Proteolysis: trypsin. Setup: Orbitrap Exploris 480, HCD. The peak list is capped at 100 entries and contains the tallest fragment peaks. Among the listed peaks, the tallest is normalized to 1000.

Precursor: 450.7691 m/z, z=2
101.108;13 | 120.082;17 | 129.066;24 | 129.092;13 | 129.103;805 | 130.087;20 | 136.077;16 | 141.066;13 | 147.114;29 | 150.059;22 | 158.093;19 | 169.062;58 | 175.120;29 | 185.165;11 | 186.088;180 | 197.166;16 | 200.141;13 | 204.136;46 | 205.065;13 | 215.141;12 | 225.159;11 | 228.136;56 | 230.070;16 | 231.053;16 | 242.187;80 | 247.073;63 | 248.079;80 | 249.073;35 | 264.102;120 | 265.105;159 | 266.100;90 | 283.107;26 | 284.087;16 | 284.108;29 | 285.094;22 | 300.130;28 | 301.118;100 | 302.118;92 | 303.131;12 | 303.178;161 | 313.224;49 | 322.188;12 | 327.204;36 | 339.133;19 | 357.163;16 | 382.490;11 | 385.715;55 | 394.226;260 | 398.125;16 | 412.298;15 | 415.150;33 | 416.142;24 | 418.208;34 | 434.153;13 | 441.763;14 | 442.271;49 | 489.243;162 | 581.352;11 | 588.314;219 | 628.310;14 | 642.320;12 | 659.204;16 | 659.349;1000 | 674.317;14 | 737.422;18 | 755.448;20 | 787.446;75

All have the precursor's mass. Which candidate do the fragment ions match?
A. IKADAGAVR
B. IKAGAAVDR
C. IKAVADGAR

It is C, IKAVADGAR. b and y ions with a match: 7 for A, 7 for B and 11 for C.

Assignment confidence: confident
Matched peaks: 175.120: y(1)+ | 303.178: y(3)+ | 418.208: y(4)+ | 489.243: y(5)+ | 588.314: y(6)+ | 659.349: y(7)+ | 787.446: y(8)+ | 394.226: y(8)++ | 242.187: b(2)+ | 313.224: b(3)+ | 412.298: b(4)+ | 158.093: y(1)-NH3+ | 642.320: y(7)-NH3+ | 385.715: y(8)-NH3++ | 225.159: b(2)-NH3+ | 441.763: prec-H2O++ | 129.066: internal-GA | 200.141: internal-KA | 101.108: K immonium